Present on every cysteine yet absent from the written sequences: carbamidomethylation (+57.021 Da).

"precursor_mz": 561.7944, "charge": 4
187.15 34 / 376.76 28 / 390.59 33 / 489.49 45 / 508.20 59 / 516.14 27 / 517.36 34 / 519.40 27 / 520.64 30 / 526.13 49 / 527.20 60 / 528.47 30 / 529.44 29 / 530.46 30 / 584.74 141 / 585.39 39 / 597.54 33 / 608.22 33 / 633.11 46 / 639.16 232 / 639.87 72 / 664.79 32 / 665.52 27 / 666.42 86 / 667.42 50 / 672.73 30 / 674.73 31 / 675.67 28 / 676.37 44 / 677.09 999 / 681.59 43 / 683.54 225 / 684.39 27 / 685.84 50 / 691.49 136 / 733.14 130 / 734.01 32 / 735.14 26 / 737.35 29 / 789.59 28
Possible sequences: {"TANKDHLVTAYNHLFESKR": "99%"}
Modified residues: none
Bonds covered: 9 of 18
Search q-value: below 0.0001
Order not shown by the fragments: T1-A2, N3-D5, Y11-L14, E16-R19
Annotation: 683.54 = y11^2+, 691.49 = y17^3+, 733.14 = y12^2+, 666.42 = y5, 633.11 = y10^2+, 597.54 = y9^2+, 530.46 = b5, 789.59 = y13^2+, 519.40 = y4

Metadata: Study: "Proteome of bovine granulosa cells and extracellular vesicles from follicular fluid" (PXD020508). The biological source of the sample is Bos taurus. Recorded for this sample: material: granulosa cells; setting: small antral follicles 3-6 mm; extract: SDS-PAGE 10 bands, in-gel trypsin digest. Enzymatic digestion was performed using trypsin. Analysis was carried out on LTQ Orbitrap Velos. Fragments were measured at unit resolution, so match them within 0.5 m/z.